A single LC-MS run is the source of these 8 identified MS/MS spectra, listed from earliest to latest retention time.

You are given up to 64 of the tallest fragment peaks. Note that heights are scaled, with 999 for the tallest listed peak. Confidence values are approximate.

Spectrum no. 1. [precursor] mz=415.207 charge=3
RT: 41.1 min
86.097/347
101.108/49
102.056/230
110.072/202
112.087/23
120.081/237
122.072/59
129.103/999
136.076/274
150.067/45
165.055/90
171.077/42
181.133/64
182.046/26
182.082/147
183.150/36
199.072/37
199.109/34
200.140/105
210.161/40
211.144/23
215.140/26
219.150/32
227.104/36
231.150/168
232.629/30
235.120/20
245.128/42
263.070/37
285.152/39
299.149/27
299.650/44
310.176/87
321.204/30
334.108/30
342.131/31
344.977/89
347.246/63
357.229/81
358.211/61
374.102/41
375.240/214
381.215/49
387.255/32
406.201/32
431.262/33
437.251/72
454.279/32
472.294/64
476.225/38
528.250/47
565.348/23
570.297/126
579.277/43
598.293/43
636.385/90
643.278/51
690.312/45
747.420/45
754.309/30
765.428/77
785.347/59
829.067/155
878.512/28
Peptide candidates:
1) KVFPEDM[Oxidation]AKY (confidence 99%)
Mods: oxidation on M7; Formula: C57H86N12O17S; Matched intensity: 34%; Backbone bonds with an ion: 7 of 9; Protein: Mediator of RNA polymerase II transcription subunit 10 (MED10, Q9BTT4)
Peak labels:
86.097/347 "none"
101.108/49 "a1"
102.056/230 "E immonium"
110.072/202 "none"
112.087/23 "none"
120.081/237 "F immonium"
122.072/59 "none"
129.103/999 "none"
136.076/274 "Y immonium"
150.067/45 "none"
165.055/90 "none"
171.077/42 "none"
181.133/64 "none"
182.046/26 "none"
182.082/147 "y1"
183.150/36 "none"
199.072/37 "none"
199.109/34 "none"
200.140/105 "none"
210.161/40 "b2-H2O"
211.144/23 "b2-NH3"
215.140/26 "none"
219.150/32 "none"
227.104/36 "none"
231.150/168 "none"
232.629/30 "none"
235.120/20 "none"
245.128/42 "none"
263.070/37 "none"
285.152/39 "none"
299.149/27 "none"
299.650/44 "none"
310.176/87 "y2"
321.204/30 "none"
334.108/30 "int(DM[Oxidation]A)"
342.131/31 "int(PED)"
344.977/89 "none"
347.246/63 "a3"
357.229/81 "b3-H2O"
358.211/61 "b3-NH3"
374.102/41 "none"
375.240/214 "b3"
381.215/49 "y3"
387.255/32 "none"
406.201/32 "none"
431.262/33 "none"
437.251/72 "none"
454.279/32 "b4-H2O"
472.294/64 "b4"
476.225/38 "none"
528.250/47 "y4"
565.348/23 "none"
570.297/126 "none"
579.277/43 "y5-CH4SO"
598.293/43 "none"
636.385/90 "none"
643.278/51 "y5"
690.312/45 "none"
747.420/45 "none"
754.309/30 "y6-H2O"
765.428/77 "none"
785.347/59 "none"
829.067/155 "none"
878.512/28 "none"

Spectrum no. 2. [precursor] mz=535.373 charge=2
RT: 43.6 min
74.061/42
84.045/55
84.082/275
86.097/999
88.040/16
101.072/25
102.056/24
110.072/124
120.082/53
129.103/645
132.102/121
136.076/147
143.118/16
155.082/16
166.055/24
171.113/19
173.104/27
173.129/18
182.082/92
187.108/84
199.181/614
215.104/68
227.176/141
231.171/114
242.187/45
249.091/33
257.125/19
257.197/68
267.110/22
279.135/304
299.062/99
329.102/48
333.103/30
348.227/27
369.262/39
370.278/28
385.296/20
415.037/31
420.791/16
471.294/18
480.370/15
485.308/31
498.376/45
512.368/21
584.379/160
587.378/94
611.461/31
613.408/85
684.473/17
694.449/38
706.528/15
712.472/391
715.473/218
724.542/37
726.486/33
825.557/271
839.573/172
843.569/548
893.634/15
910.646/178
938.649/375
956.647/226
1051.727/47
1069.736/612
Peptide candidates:
1) LLKKKIDVL (confidence 99%)
Mods: none; Formula: C51H96N12O12; Matched intensity: 65%; Backbone bonds with an ion: 8 of 8; Protein: Serum response factor-binding protein 1 (SRFBP1, Q8NEF9)
Peak labels:
74.061/42 "none"
84.045/55 "none"
84.082/275 "K-NH3 immonium"
86.097/999 "L/I immonium"
88.040/16 "D immonium"
101.072/25 "none"
102.056/24 "none"
110.072/124 "none"
120.082/53 "none"
129.103/645 "none"
132.102/121 "y1"
136.076/147 "none"
143.118/16 "none"
155.082/16 "none"
166.055/24 "none"
171.113/19 "none"
173.104/27 "none"
173.129/18 "none"
182.082/92 "none"
187.108/84 "int(DV-CO)"
199.181/614 "a2"
215.104/68 "int(DV)"
227.176/141 "b2"
231.171/114 "y2"
242.187/45 "b4^2"
249.091/33 "none"
257.125/19 "none"
257.197/68 "int(KK)"
267.110/22 "none"
279.135/304 "none"
299.062/99 "none"
329.102/48 "none"
333.103/30 "none"
348.227/27 "none"
369.262/39 "none"
370.278/28 "none"
385.296/20 "int(KKK)"
415.037/31 "none"
420.791/16 "none"
471.294/18 "none"
480.370/15 "none"
485.308/31 "int(KKID)"
498.376/45 "int(LKKK)"
512.368/21 "none"
584.379/160 "none"
587.378/94 "y5"
611.461/31 "b5"
613.408/85 "none"
684.473/17 "none"
694.449/38 "none"
706.528/15 "none"
712.472/391 "none"
715.473/218 "y6"
724.542/37 "b6"
726.486/33 "none"
825.557/271 "y7-H2O"
839.573/172 "b7"
843.569/548 "y7"
893.634/15 "none"
910.646/178 "a8"
938.649/375 "b8"
956.647/226 "y8"
1051.727/47 "none"
1069.736/612 "precursor"

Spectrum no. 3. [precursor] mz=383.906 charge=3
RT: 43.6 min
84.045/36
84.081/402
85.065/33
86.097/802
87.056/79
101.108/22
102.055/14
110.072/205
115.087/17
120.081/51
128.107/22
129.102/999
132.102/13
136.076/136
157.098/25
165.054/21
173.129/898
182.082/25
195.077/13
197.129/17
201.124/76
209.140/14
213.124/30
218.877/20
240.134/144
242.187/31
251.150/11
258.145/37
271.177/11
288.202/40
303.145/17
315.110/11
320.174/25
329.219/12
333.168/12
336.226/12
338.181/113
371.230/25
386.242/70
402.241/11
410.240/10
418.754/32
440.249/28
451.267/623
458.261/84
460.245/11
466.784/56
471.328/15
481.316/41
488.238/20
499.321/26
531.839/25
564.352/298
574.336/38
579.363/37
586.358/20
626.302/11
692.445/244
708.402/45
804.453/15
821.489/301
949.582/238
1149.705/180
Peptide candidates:
1) SLKEKIYRL (confidence 99%)
Mods: none; Formula: C53H92N14O14; Matched intensity: 71%; Backbone bonds with an ion: 8 of 8; Protein: KN motif and ankyrin repeat domain-containing protein 1 (KANK1, Q14678)
Peak labels:
84.045/36 "E-H2O immonium"
84.081/402 "K-NH3 immonium"
85.065/33 "none"
86.097/802 "L/I immonium"
87.056/79 "none"
101.108/22 "K immonium"
102.055/14 "E immonium"
110.072/205 "none"
115.087/17 "none"
120.081/51 "none"
128.107/22 "none"
129.102/999 "none"
132.102/13 "y1"
136.076/136 "Y immonium"
157.098/25 "none"
165.054/21 "none"
173.129/898 "a2"
182.082/25 "none"
195.077/13 "none"
197.129/17 "none"
201.124/76 "b2"
209.140/14 "none"
213.124/30 "none"
218.877/20 "none"
240.134/144 "int(KE-H2O)"
242.187/31 "int(LK)"
251.150/11 "none"
258.145/37 "int(KE)"
271.177/11 "y2-NH3"
288.202/40 "y2"
303.145/17 "none"
315.110/11 "none"
320.174/25 "int(YR)"
329.219/12 "b3"
333.168/12 "none"
336.226/12 "none"
338.181/113 "none"
371.230/25 "int(LKE)"
386.242/70 "int(KEK)"
402.241/11 "y6-H2O^2"
410.240/10 "none"
418.754/32 "none"
440.249/28 "b4-H2O"
451.267/623 "y3"
458.261/84 "b4"
460.245/11 "none"
466.784/56 "y7-NH3^2"
471.328/15 "none"
481.316/41 "none"
488.238/20 "none"
499.321/26 "int(LKEK)"
531.839/25 "y8^2"
564.352/298 "y4"
574.336/38 "none"
579.363/37 "none"
586.358/20 "b5"
626.302/11 "none"
692.445/244 "y5"
708.402/45 "none"
804.453/15 "none"
821.489/301 "y6"
949.582/238 "y7"
1149.705/180 "precursor"

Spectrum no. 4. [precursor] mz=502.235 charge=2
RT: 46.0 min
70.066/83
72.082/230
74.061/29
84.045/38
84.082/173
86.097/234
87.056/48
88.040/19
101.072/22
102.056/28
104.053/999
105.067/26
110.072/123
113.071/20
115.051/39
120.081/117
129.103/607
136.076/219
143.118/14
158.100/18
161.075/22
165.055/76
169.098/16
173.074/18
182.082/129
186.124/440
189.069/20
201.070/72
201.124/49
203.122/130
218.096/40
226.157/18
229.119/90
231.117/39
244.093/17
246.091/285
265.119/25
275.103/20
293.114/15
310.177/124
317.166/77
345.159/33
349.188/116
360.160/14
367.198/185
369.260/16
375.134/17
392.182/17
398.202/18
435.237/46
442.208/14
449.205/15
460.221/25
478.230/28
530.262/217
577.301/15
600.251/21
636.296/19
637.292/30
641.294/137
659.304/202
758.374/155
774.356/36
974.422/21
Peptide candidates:
1) GGMVEYGKY (confidence 99%)
Mods: none; Formula: C45H66N10O14S; Matched intensity: 71%; Backbone bonds with an ion: 7 of 8; Protein: Host cell factor 1 (HCFC1, P51610)
Peak labels:
70.066/83 "none"
72.082/230 "V immonium"
74.061/29 "none"
84.045/38 "E-H2O immonium"
84.082/173 "K-NH3 immonium"
86.097/234 "none"
87.056/48 "a2"
88.040/19 "none"
101.072/22 "none"
102.056/28 "E immonium"
104.053/999 "M immonium"
105.067/26 "none"
110.072/123 "none"
113.071/20 "none"
115.051/39 "b2"
120.081/117 "none"
129.103/607 "none"
136.076/219 "Y immonium"
143.118/14 "none"
158.100/18 "none"
161.075/22 "int(GM-CO)"
165.055/76 "none"
169.098/16 "none"
173.074/18 "none"
182.082/129 "y1"
186.124/440 "int(GK)"
189.069/20 "int(GM)"
201.070/72 "none"
201.124/49 "int(VE-CO)"
203.122/130 "int(MV-CO)"
218.096/40 "a3"
226.157/18 "none"
229.119/90 "int(VE)"
231.117/39 "int(MV)"
244.093/17 "none"
246.091/285 "b3"
265.119/25 "int(EY-CO)"
275.103/20 "int(EY-H2O)"
293.114/15 "int(EY)"
310.177/124 "y2"
317.166/77 "a4"
345.159/33 "b4"
349.188/116 "y3-H2O"
360.160/14 "int(MVE)"
367.198/185 "y3"
369.260/16 "none"
375.134/17 "none"
392.182/17 "int(VEY)"
398.202/18 "none"
435.237/46 "none"
442.208/14 "none"
449.205/15 "int(VEYG)"
460.221/25 "none"
478.230/28 "int(EYGK)"
530.262/217 "y4"
577.301/15 "none"
600.251/21 "none"
636.296/19 "none"
637.292/30 "none"
641.294/137 "y5-H2O"
659.304/202 "y5"
758.374/155 "y6"
774.356/36 "none"
974.422/21 "none"

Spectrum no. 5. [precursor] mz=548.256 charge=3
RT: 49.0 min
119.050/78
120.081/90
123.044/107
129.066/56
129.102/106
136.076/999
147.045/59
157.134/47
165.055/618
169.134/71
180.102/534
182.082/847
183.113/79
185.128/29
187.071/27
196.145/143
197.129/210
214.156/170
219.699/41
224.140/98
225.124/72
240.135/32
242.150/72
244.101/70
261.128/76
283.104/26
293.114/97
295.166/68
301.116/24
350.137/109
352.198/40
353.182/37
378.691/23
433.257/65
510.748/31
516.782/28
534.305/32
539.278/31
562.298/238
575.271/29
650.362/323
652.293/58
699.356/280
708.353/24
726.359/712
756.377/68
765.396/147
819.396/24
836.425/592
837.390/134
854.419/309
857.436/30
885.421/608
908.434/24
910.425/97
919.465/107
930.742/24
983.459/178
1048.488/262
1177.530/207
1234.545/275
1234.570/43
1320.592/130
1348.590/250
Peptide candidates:
1) RYLEHGEYEGNLY (confidence 99%)
Mods: none; Formula: C74H103N19O24; Matched intensity: 43%; Backbone bonds with an ion: 10 of 12; Protein: MAGUK p55 subfamily member 2 (MPP2, Q14168)
Peak labels:
119.050/78 "none"
120.081/90 "none"
123.044/107 "none"
129.066/56 "none"
129.102/106 "none"
136.076/999 "Y immonium"
147.045/59 "none"
157.134/47 "none"
165.055/618 "none"
169.134/71 "none"
180.102/534 "none"
182.082/847 "y1"
183.113/79 "none"
185.128/29 "none"
187.071/27 "none"
196.145/143 "none"
197.129/210 "none"
214.156/170 "none"
219.699/41 "none"
224.140/98 "none"
225.124/72 "none"
240.135/32 "none"
242.150/72 "none"
244.101/70 "none"
261.128/76 "none"
283.104/26 "int(EGN-H2O)"
293.114/97 "none"
295.166/68 "y2"
301.116/24 "int(EGN)"
350.137/109 "int(GEY)"
352.198/40 "none"
353.182/37 "none"
378.691/23 "b6^2"
433.257/65 "b3"
510.748/31 "none"
516.782/28 "none"
534.305/32 "a4"
539.278/31 "none"
562.298/238 "b4"
575.271/29 "none"
650.362/323 "none"
652.293/58 "none"
699.356/280 "b5"
708.353/24 "none"
726.359/712 "none"
756.377/68 "b6"
765.396/147 "none"
819.396/24 "none"
836.425/592 "none"
837.390/134 "none"
854.419/309 "none"
857.436/30 "none"
885.421/608 "b7"
908.434/24 "none"
910.425/97 "none"
919.465/107 "none"
930.742/24 "none"
983.459/178 "none"
1048.488/262 "b8"
1177.530/207 "b9"
1234.545/275 "b10"
1234.570/43 "none"
1320.592/130 "a11"
1348.590/250 "b11"

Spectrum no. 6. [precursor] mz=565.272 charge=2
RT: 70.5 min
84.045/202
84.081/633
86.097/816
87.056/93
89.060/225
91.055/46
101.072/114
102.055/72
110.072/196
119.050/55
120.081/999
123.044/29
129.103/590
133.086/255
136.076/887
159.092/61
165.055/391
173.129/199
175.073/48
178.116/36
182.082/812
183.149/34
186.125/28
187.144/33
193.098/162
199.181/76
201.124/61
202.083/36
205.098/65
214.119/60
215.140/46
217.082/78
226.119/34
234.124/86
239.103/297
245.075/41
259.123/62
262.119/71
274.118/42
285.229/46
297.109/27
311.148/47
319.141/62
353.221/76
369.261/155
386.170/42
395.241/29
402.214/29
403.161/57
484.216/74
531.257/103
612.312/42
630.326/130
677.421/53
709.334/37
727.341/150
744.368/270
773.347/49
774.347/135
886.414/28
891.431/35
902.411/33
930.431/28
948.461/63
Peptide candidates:
1) KSWEVNFGY (confidence 99%)
Mods: none; Formula: C54H72N12O15; Matched intensity: 55%; Backbone bonds with an ion: 6 of 8; Protein: Protein FRA10AC1 (FRA10AC1, Q70Z53)
Peak labels:
84.045/202 "E-H2O immonium"
84.081/633 "K-NH3 immonium"
86.097/816 "none"
87.056/93 "N immonium"
89.060/225 "none"
91.055/46 "none"
101.072/114 "none"
102.055/72 "E immonium"
110.072/196 "none"
119.050/55 "none"
120.081/999 "F immonium"
123.044/29 "none"
129.103/590 "none"
133.086/255 "none"
136.076/887 "Y immonium"
159.092/61 "W immonium"
165.055/391 "none"
173.129/199 "none"
175.073/48 "none"
178.116/36 "none"
182.082/812 "y1"
183.149/34 "none"
186.125/28 "int(VN-CO)"
187.144/33 "none"
193.098/162 "none"
199.181/76 "none"
201.124/61 "none"
202.083/36 "none"
205.098/65 "int(FG)"
214.119/60 "int(VN)"
215.140/46 "none"
217.082/78 "none"
226.119/34 "none"
234.124/86 "int(NF-CO)"
239.103/297 "y2"
245.075/41 "none"
259.123/62 "none"
262.119/71 "int(NF)"
274.118/42 "int(SW)"
285.229/46 "none"
297.109/27 "none"
311.148/47 "none"
319.141/62 "int(NFG)"
353.221/76 "none"
369.261/155 "none"
386.170/42 "y3"
395.241/29 "none"
402.214/29 "b3"
403.161/57 "int(SWE)"
484.216/74 "none"
531.257/103 "b4"
612.312/42 "b5-H2O"
630.326/130 "b5"
677.421/53 "none"
709.334/37 "none"
727.341/150 "b6-NH3"
744.368/270 "b6"
773.347/49 "none"
774.347/135 "none"
886.414/28 "none"
891.431/35 "b7"
902.411/33 "none"
930.431/28 "none"
948.461/63 "b8"

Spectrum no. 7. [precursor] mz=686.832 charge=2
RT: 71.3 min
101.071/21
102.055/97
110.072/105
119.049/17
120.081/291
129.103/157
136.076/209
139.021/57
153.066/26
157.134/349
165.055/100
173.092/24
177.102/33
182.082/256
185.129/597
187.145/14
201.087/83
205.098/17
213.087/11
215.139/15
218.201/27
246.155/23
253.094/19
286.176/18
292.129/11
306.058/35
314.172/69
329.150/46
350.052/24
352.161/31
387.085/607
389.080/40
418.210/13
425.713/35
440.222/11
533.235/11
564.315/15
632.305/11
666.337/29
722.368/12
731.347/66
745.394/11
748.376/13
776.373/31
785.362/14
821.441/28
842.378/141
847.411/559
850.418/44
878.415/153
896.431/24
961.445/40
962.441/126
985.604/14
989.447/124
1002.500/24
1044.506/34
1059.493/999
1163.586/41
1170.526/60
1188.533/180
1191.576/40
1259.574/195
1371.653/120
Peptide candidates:
1) IAEPDARFSGFY (confidence 99%)
Mods: none; Formula: C64H89N15O19; Matched intensity: 66%; Backbone bonds with an ion: 8 of 11; Protein: Cysteine-rich motor neuron 1 protein (CRIM1, Q9NZV1)
Peak labels:
101.071/21 "none"
102.055/97 "E immonium"
110.072/105 "none"
119.049/17 "none"
120.081/291 "F immonium"
129.103/157 "none"
136.076/209 "Y immonium"
139.021/57 "none"
153.066/26 "none"
157.134/349 "a2"
165.055/100 "none"
173.092/24 "int(AE-CO)"
177.102/33 "int(GF-CO)"
182.082/256 "y1"
185.129/597 "b2"
187.145/14 "none"
201.087/83 "int(AE)"
205.098/17 "int(GF)"
213.087/11 "int(PD)"
215.139/15 "none"
218.201/27 "none"
246.155/23 "none"
253.094/19 "none"
286.176/18 "a3"
292.129/11 "int(FSG)"
306.058/35 "none"
314.172/69 "b3"
329.150/46 "y2"
350.052/24 "none"
352.161/31 "none"
387.085/607 "none"
389.080/40 "none"
418.210/13 "none"
425.713/35 "none"
440.222/11 "none"
533.235/11 "none"
564.315/15 "none"
632.305/11 "none"
666.337/29 "none"
722.368/12 "none"
731.347/66 "none"
745.394/11 "none"
748.376/13 "none"
776.373/31 "y6"
785.362/14 "none"
821.441/28 "none"
842.378/141 "none"
847.411/559 "y7"
850.418/44 "none"
878.415/153 "none"
896.431/24 "none"
961.445/40 "none"
962.441/126 "y8"
985.604/14 "none"
989.447/124 "none"
1002.500/24 "none"
1044.506/34 "b10"
1059.493/999 "y9"
1163.586/41 "a11"
1170.526/60 "y10-H2O"
1188.533/180 "y10"
1191.576/40 "b11"
1259.574/195 "y11"
1371.653/120 "none"

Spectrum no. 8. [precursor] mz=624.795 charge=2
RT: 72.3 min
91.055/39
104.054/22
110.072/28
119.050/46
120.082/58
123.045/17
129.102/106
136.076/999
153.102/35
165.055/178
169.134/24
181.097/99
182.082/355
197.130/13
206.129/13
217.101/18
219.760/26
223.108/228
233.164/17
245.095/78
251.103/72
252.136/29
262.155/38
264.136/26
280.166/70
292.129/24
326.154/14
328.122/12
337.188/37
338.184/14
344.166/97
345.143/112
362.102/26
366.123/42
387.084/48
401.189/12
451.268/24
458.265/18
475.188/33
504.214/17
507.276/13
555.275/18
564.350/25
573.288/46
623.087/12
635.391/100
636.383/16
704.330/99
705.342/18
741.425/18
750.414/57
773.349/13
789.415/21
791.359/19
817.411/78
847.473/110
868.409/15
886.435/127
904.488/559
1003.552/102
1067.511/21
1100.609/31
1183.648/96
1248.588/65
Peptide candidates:
1) KTLDDMISYY (confidence 99%)
Mods: none; Formula: C56H85N11O19S; Matched intensity: 42%; Backbone bonds with an ion: 6 of 9; Protein: Coiled-coil domain-containing protein 174 (CCDC174, Q6PII3)
Peak labels:
91.055/39 "none"
104.054/22 "M immonium"
110.072/28 "none"
119.050/46 "none"
120.082/58 "none"
123.045/17 "none"
129.102/106 "none"
136.076/999 "Y immonium"
153.102/35 "none"
165.055/178 "none"
169.134/24 "none"
181.097/99 "none"
182.082/355 "y1"
197.130/13 "none"
206.129/13 "none"
217.101/18 "none"
219.760/26 "none"
223.108/228 "none"
233.164/17 "none"
245.095/78 "none"
251.103/72 "none"
252.136/29 "none"
262.155/38 "none"
264.136/26 "none"
280.166/70 "none"
292.129/24 "none"
326.154/14 "none"
328.122/12 "none"
337.188/37 "none"
338.184/14 "none"
344.166/97 "none"
345.143/112 "y2"
362.102/26 "int(DDM)"
366.123/42 "none"
387.084/48 "none"
401.189/12 "none"
451.268/24 "none"
458.265/18 "b4"
475.188/33 "int(LDDM)"
504.214/17 "none"
507.276/13 "none"
555.275/18 "b5-H2O"
564.350/25 "none"
573.288/46 "b5"
623.087/12 "none"
635.391/100 "none"
636.383/16 "none"
704.330/99 "b6"
705.342/18 "none"
741.425/18 "none"
750.414/57 "none"
773.349/13 "none"
789.415/21 "a7"
791.359/19 "none"
817.411/78 "b7"
847.473/110 "none"
868.409/15 "none"
886.435/127 "b8-H2O"
904.488/559 "none"
1003.552/102 "none"
1067.511/21 "b9"
1100.609/31 "none"
1183.648/96 "none"
1248.588/65 "precursor"
Apparently also in the isolation window: M[Oxidation]PVGPDAILRY/2 at m/z 624.33, with 245.10 -> b2, 338.18 -> y2, 344.17 -> b3, 401.19 -> b4, 451.27 -> y3, 564.35 -> y4, 635.39 -> y5, 750.41 -> y6, 847.47 -> y7, 904.49 -> y8, 1003.55 -> y9, 1100.61 -> y10

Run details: Sampled organism(s): Homo sapiens. Experimental condition: extract: MHC class I immunoprecipitated peptides. Data were acquired on peptides that had not been treated with a protease. The spectra were recorded on orbitrap.